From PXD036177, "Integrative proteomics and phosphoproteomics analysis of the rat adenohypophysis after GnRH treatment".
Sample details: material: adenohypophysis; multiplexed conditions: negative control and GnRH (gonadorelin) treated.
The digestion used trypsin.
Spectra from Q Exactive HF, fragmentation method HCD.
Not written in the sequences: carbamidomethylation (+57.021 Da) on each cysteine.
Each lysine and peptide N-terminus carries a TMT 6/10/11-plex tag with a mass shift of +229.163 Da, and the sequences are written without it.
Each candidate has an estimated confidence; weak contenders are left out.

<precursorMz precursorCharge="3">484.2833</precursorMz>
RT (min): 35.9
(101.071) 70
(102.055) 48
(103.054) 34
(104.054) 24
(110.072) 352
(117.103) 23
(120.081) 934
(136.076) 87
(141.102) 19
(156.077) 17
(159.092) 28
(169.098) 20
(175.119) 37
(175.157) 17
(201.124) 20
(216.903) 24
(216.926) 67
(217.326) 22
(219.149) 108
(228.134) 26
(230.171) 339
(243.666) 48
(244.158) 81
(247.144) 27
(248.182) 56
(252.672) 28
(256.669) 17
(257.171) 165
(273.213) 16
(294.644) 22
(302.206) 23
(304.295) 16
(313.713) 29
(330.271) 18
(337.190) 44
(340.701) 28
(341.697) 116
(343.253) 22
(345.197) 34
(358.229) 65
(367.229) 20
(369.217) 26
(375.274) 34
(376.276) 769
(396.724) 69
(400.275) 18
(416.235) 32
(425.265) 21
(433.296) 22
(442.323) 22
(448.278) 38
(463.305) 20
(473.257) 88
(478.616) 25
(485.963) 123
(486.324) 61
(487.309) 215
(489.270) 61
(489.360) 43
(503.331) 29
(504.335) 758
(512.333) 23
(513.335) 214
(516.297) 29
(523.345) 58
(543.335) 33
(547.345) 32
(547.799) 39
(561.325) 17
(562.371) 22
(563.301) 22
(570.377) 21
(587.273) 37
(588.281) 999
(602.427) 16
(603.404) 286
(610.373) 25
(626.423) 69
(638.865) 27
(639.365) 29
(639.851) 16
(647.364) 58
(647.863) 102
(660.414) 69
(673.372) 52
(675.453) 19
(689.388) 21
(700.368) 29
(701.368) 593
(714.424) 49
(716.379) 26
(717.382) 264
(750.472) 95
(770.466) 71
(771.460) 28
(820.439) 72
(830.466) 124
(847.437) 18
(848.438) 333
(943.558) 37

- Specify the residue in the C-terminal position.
  Lysine, written K.

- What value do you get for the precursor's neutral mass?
  Subtract 1.00728 from the m/z and multiply the result by 3: 1449.828 Da.

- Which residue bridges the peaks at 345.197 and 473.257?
  For a gap of 128.060, the match is glutamine (Q), with residue mass 128.059.

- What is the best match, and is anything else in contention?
  1) DQDIFVQK, probability 99%

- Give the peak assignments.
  [(101.071, "imm Q"), (120.081, "imm F"), (219.149, "int(FV-CO)"), (228.134, "int(VQ)"), (230.171, "intact tag"), (244.158, "y2-NH3^2+"), (247.144, "int(FV)"), (252.672, "y2^2+"), (302.206, "y3^2+"), (345.197, "b1"), (367.229, "y4-NH3^2+"), (376.276, "y1"), (473.257, "b2"), (486.324, "y2-H2O"), (487.309, "y2-NH3"), (504.335, "y2"), (588.281, "b3"), (603.404, "y3"), (673.372, "a4"), (701.368, "b4"), (750.472, "y4"), (820.439, "a5"), (848.438, "b5")]

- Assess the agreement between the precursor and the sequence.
  Error in ppm: +3.3 (calculated m/z 484.2817).